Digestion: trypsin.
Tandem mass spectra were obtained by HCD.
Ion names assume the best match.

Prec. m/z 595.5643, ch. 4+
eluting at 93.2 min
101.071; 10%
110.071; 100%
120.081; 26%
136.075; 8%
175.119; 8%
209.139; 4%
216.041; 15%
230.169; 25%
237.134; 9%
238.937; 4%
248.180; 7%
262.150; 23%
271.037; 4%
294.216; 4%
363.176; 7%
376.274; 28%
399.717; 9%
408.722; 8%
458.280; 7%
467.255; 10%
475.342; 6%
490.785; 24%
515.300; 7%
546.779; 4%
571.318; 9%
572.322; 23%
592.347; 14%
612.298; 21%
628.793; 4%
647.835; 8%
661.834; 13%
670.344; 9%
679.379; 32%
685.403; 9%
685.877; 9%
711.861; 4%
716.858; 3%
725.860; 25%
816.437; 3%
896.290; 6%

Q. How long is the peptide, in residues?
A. 13 residues in total.

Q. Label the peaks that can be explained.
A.
y1 +K(+229.16): 376.274
y3 +TD: 592.347
y4 +S: 679.379
y5 +H: 816.437
y5(2+): 408.722
b1(2+) +(+229.16)-K(+229.16): 294.216
b4(2+) +FMD: 490.785
b5(2+) +Y(+79.97): 612.298
b6(2+) +V: 661.834
b7(2+) +Q: 725.860
y5-H2O(2+): 399.717
b7-H2O(2+): 716.858
imm. Q: 101.071
imm. H: 110.071
imm. F: 120.081
imm. Y: 136.075
imm. Y(ph): 216.041
whole tag: 230.169

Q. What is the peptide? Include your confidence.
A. (+229.16)-K(+229.16)FMDY(+79.97)VQLHSTDK(+229.16) (99%)

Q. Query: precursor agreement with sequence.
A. m/z calculated: 595.5651. Resulting error: -1.4 ppm.